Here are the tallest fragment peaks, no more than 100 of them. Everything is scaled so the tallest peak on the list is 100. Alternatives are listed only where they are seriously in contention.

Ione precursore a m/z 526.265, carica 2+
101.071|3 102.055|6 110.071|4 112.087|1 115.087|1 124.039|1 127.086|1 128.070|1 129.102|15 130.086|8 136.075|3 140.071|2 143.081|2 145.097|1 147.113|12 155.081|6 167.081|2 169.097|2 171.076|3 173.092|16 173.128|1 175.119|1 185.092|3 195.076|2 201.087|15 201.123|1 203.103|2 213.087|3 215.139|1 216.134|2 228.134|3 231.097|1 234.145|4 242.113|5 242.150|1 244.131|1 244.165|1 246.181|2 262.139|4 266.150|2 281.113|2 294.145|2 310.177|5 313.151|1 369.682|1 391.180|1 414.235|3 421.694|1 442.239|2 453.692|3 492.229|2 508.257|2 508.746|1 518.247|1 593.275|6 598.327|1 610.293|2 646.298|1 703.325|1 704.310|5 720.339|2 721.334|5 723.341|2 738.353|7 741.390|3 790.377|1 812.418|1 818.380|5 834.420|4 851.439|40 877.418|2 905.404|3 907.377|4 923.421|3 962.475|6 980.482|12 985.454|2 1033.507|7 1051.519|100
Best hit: AELQRGM(+31.99)SK
Match confidence: fairly confident
Modifications: dioxidation on M7
Formula: C41H74N14O16S
Calculated monoisotopic mass: 1050.5128 Da
Intensity explained: 70%
Backbone bonds with an ion: 7 of 8
Measured neutral mass: 1050.515 Da
Order not fixed by the main ion series: G6-M7
Fragment annotation:
101.071 immonium Q
102.055 immonium E
112.087 immonium R-17
129.102 y1-18
130.086 y1-17
147.113 y1
173.092 a2
201.087 b2
216.134 y2-18
234.145 y2
369.682 y6(2+)
593.275 y5-17
598.327 b5
610.293 y5
720.339 y6-18
721.334 y6-17
738.353 y6
818.380 b7
834.420 y7-17
851.439 y7
877.418 a8
905.404 b8
962.475 y8-18
980.482 y8
1051.519 precursor

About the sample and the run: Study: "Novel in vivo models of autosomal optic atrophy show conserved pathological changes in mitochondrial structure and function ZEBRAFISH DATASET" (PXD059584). The biological material was derived from Danio rerio. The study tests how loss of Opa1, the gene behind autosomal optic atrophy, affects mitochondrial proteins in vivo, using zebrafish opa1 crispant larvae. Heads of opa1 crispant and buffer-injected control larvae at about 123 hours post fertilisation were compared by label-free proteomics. Sample details: material: larval heads. The protease used was trypsin. Note that the instrument was Q Exactive. Fragments with a clear isotope pattern were recalculated as singly charged ions.